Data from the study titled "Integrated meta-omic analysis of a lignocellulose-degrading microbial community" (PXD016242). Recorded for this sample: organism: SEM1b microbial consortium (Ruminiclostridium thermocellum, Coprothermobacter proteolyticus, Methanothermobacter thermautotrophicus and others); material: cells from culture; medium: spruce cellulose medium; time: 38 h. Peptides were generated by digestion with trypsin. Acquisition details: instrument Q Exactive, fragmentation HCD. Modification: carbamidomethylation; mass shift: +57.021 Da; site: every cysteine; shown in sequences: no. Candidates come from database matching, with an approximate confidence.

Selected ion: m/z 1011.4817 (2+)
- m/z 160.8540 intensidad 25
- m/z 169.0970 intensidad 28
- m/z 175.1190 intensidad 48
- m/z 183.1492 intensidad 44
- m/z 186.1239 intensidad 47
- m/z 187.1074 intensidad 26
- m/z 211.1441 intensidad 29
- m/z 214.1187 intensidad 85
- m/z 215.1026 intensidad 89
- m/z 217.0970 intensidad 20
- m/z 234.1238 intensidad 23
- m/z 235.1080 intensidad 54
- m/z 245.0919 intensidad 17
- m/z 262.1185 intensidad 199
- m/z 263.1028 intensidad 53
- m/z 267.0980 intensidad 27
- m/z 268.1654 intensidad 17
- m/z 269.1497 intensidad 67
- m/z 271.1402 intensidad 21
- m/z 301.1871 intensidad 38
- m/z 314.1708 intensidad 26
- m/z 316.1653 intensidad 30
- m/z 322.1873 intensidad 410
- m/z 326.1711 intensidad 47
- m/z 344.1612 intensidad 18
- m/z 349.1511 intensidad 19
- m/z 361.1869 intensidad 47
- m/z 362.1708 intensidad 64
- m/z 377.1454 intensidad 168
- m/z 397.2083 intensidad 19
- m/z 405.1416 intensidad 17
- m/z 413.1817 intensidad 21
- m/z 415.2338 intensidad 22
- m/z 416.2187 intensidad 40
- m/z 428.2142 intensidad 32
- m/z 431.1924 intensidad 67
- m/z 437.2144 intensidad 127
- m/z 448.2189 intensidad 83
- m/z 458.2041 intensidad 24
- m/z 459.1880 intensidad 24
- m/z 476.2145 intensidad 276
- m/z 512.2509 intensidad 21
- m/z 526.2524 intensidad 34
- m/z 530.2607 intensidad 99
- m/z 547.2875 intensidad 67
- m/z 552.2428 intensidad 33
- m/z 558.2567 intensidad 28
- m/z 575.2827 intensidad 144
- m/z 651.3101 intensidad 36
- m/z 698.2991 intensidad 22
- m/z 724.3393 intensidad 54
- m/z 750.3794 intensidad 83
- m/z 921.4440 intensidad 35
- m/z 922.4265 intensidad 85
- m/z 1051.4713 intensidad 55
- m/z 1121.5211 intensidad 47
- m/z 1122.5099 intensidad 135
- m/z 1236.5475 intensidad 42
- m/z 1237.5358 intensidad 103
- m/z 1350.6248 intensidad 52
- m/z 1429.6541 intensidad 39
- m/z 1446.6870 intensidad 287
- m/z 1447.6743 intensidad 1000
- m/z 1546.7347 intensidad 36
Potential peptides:
1. VDFNVPLDAEGN(+0.98)VVDDFR - 98%
PTMs: deamidation on N12
Formula: C89H132N22O32
Calculated monoisotopic mass: 2020.9378 Da
Backbone bonds with an ion: 15 of 17
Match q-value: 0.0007
Neutral mass: 2020.949 Da
Order not shown by the fragments: V1-D2, G11-N12
Annotation:
175.1190: y1
322.1873: y2
437.2144: y3
552.2428: y4
651.3101: y5
750.3794: y6
922.4265: y8
1051.4713: y9
1122.5099: y10
1237.5358: y11
1350.6248: y12
1447.6743: y13
724.3393: y13 2+
1546.7347: y14
215.1026: b2
362.1708: b3
476.2145: b4
575.2827: b5
1429.6541: y13-H2O
344.1612: b3-H2O
458.2041: b4-H2O
459.1880: b4-NH3
558.2567: b5-NH3
187.1074: a2
448.2189: a4
547.2875: a5
183.1492: int PL-CO
186.1239: int NV-CO
211.1441: int PL
214.1187: int NV
234.1238: int FN-CO
235.1080: int DF-CO
262.1185: int FN
263.1028: int DF
314.1708: int N(+0.98)VV
326.1711: int PLD
361.1869: int FNV
377.1454: int DFN
397.2083: int PLDA
526.2524: int PLDAE